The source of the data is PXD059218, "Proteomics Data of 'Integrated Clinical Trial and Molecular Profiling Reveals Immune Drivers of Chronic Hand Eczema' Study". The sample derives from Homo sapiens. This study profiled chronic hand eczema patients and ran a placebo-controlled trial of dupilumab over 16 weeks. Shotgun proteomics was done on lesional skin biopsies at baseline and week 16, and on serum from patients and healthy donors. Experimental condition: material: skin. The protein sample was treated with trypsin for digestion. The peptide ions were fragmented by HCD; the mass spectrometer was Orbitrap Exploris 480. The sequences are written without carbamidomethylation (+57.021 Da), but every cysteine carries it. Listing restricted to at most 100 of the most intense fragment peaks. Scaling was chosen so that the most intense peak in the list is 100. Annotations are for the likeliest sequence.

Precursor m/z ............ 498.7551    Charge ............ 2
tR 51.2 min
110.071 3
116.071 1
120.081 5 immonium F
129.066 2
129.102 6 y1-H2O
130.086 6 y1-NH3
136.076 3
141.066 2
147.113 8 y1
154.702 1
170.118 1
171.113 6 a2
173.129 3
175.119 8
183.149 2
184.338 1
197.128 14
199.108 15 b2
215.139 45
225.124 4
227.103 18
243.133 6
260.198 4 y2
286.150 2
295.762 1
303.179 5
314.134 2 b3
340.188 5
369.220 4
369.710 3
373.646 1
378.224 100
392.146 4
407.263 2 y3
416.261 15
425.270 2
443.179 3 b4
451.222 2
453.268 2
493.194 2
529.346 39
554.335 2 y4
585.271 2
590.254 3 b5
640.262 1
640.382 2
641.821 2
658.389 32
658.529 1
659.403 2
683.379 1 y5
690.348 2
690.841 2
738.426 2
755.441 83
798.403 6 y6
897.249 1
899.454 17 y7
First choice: PTDEFFLK
How sure: 0.99
PTMs: none; Precursor mass error: -0.8 ppm; Bond coverage: 7 of 7; From protein: Collagen alpha-3(VI) chain (COL6A3, P12111); Species: Homo sapiens; Peptide ends: one end was not made by the enzyme; Order not fixed by the main ion series: none